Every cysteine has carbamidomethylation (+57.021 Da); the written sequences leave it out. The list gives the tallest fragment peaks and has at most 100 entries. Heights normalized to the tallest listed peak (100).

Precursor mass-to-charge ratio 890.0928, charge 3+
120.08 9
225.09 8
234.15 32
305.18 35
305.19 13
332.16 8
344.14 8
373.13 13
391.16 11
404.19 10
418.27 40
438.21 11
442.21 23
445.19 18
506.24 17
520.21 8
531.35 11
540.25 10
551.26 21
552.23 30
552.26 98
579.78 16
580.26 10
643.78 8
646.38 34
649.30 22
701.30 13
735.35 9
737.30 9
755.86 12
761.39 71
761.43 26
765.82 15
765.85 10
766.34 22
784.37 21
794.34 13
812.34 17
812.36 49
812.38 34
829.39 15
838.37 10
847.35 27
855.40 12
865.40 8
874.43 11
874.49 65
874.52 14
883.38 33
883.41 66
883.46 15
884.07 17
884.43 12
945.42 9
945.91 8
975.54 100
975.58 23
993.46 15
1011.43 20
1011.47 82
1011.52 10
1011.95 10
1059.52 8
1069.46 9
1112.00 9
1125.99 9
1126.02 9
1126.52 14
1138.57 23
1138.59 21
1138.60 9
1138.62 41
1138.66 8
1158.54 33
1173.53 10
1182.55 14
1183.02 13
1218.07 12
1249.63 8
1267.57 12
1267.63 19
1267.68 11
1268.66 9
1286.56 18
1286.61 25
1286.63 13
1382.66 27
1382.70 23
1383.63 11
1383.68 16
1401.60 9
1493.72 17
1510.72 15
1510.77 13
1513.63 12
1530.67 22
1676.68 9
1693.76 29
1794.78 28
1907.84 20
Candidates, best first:
* HSVNNPYAQFQDEYTLDDILASK (confident, 99%)
Modifications: none | Error: +4.2 ppm | Bond coverage: 19 of 22 | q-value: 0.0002 | Residues whose order the peaks leave open: H1-S2, V3-N4, S22-K23
Fragment annotation: y2 = 234.15 | y3 = 305.18 | y4 = 418.27 | y5 = 531.35 | y6 = 646.38 | y7 = 761.39 | y8 = 874.49 | y9 = 975.54 | y10 = 1138.60 | y11 = 1267.63 | y12 = 1382.66 | y13 = 1510.72 | y13²⁺ = 755.86 | y14²⁺ = 829.39 | b2 = 225.09 | b4 = 438.21 | b5 = 552.26 | b6 = 649.30 | b7 = 812.36 | b8 = 883.41 | b8²⁺ = 442.21 | b9 = 1011.47 | b9²⁺ = 506.24 | b10 = 1158.54 | b10²⁺ = 579.78 | b11 = 1286.61 | b12 = 1401.60 | b12²⁺ = 701.30 | b13 = 1530.67 | b13²⁺ = 765.82 | b14 = 1693.76 | b14²⁺ = 847.35 | b15 = 1794.78 | b16 = 1907.84 | b17²⁺ = 1011.95 | b18²⁺ = 1069.46 | b19²⁺ = 1125.99 | b20²⁺ = 1182.55 | b21²⁺ = 1218.07 | y11-H2O = 1249.63 | y13-NH3 = 1493.72 | y15-H2O²⁺ = 884.43 | b8-H2O = 865.40 | b9-H2O = 993.46 | b12-H2O = 1383.63 | b13-NH3 = 1513.63 | b14-NH3 = 1676.68 | b14-H2O²⁺ = 838.37 | b16-H2O²⁺ = 945.42 | b16-NH3²⁺ = 945.91 | b20-H2O²⁺ = 1173.53 | a7 = 784.37 | parent-H2O³⁺ = 884.07 | internal PYA = 332.16 | internal LDD = 344.14 | internal QFQ = 404.19 | internal TLDD = 445.19 | F immonium = 120.08

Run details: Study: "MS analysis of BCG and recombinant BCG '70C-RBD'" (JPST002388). Sample details: organism: Mycobacterium bovis BCG; medium: Sauton medium; extract: SDS-PAGE gel band, in-gel trypsin digest. The sample was digested using trypsin. Instrument for these spectra: TripleTOF 5600.